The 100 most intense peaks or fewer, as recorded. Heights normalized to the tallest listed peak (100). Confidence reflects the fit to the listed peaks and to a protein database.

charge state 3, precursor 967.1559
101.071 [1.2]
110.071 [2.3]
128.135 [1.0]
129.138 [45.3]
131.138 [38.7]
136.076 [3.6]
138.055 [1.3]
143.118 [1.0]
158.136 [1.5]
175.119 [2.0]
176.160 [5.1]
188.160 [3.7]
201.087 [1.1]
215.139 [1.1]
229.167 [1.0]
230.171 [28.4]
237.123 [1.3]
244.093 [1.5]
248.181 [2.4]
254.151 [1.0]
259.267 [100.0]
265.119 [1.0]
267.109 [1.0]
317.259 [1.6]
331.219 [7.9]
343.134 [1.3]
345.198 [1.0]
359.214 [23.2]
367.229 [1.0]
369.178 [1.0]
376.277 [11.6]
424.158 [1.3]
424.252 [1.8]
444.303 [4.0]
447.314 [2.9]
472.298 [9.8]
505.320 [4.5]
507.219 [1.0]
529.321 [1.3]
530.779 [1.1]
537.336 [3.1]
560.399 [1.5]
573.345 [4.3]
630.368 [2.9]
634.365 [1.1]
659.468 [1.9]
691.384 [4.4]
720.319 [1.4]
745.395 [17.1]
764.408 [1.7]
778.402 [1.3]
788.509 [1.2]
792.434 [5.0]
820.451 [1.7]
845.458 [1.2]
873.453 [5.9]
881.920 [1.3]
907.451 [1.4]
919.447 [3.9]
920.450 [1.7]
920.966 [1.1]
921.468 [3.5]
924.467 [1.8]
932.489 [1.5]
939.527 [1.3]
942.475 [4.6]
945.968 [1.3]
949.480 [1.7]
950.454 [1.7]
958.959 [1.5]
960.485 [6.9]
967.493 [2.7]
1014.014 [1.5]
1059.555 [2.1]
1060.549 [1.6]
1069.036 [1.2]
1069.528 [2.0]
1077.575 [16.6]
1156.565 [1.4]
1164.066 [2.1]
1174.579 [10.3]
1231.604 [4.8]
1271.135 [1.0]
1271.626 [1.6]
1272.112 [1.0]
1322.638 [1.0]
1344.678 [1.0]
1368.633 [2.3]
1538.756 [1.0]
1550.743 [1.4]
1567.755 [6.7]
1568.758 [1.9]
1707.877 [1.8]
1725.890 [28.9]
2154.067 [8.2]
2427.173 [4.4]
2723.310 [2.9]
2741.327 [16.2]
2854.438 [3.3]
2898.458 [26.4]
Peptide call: [TMT6plex]-EITGDQSVN[Deamidated]GITYVDRETGEEK[TMT6plex] - near certain, 99%
Modifications: a TMT 6/10/11-plex tag on the N-terminus, deamidation on N9 and a TMT 6/10/11-plex tag on K22
Elemental formula: C117[13C]8H201N29[15N]2O47
Intensity explained: 57%
Backbone bonds with an ion: 19 of 21
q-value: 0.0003
Taxon: Bacillus subtilis
Neutral mass: 2898.446 Da
Fragment ions:
| m/z | ion |
|---|---|
| 376.28 | y1 |
| 505.32 | y2 |
| 634.37 | y3 |
| 691.38 | y4 |
| 792.43 | y5 |
| 921.47 | y6 |
| 1077.58 | y7 |
| 778.40 | y11(2+) |
| 1725.89 | y13 |
| 920.97 | y14(2+) |
| 1014.01 | y16(2+) |
| 1164.07 | y19(2+) |
| 1271.14 | y21(2+) |
| 359.21 | b1 |
| 472.30 | b2 |
| 573.35 | b3 |
| 630.37 | b4 |
| 745.40 | b5 |
| 873.45 | b6 |
| 960.49 | b7 |
| 1059.56 | b8 |
| 1174.58 | b9 |
| 1231.60 | b10 |
| 1344.68 | b11 |
| 1707.88 | b14 |
| 530.78 | y7-NH3(2+) |
| 1538.76 | y11-NH3 |
| 1069.04 | y17-H2O(2+) |
| 1069.53 | y17-NH3(2+) |
| 942.48 | b7-H2O |
| 1156.57 | b9-H2O |
| 331.22 | a1 |
| 444.30 | a2 |
| 845.46 | a6 |
| 932.49 | a7 |
| 215.14 | int. IT |
| 237.12 | int. TY-CO |
| 244.09 | int. DQ |
| 265.12 | int. TY |
| 101.07 | imm Q |
| 136.08 | imm Y |
| 230.17 | whole tag |
| 128.14 | reporter ion |
| 129.14 | reporter ion |
| 131.14 | reporter ion |
| 1271.63 | y21(2+) M+1 |

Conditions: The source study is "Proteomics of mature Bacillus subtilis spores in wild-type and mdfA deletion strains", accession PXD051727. The origin of the sample is Bacillus subtilis PY79. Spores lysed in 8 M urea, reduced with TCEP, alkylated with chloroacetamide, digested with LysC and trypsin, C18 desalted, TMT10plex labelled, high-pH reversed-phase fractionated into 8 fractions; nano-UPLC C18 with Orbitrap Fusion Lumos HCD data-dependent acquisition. Sample conditions: strain: PY79; material: mature spores; extract: high pH reversed-phase peptide fraction; fraction: 1. Peptides were produced with trypsin as the protease.